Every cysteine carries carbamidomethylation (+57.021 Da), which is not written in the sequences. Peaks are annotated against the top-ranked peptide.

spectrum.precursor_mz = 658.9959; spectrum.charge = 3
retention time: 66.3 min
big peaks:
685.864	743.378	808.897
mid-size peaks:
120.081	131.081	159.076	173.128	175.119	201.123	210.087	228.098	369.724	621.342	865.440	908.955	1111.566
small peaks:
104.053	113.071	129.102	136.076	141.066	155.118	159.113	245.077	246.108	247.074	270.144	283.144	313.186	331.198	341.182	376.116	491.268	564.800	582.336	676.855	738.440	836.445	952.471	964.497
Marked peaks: 175.119 y1 +R; 582.336 y4 +FFL; 738.440 y5 +R; 369.724 y5^2; 491.268 y7^2 +QD; 564.800 y8^2 +F; 621.342 y9^2 +L; 685.864 y10^2 +E; 743.378 y11^2 +D; 808.897 y12^2 +M; 865.440 y13^2 +I; 908.955 y14^2 +S; 952.471 y15^2 +S; 159.076 b2 +AS; 246.108 b3 +S; 836.445 y6-NH3; 964.497 y7-NH3; 1111.566 y8-NH3; 676.855 y10-H2O^2; 141.066 b2-H2O; 228.098 b3-H2O; 341.182 b4-H2O; 131.081 a2; 173.128 internal SI-CO; 201.123 internal SI; 245.077 internal DE; 247.074 internal MD; 376.116 internal MDE; 104.053 immonium M; 120.081 immonium F
Rank 1: ASSIMDELFQDRFFLR (0.99)
Modified residues: none | Elemental formula: C89H135N23O26S | Calculated mass: 1973.9669 Da | Precursor error: -0.5 ppm | Explained intensity: 90% | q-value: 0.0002 | Precursor neutral mass: 1973.966 Da | Order taken from the database: Q10-D11, F13-L15

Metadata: Protein cleavage by trypsin. The experiment used Q Exactive HF-X as its mass spectrometer.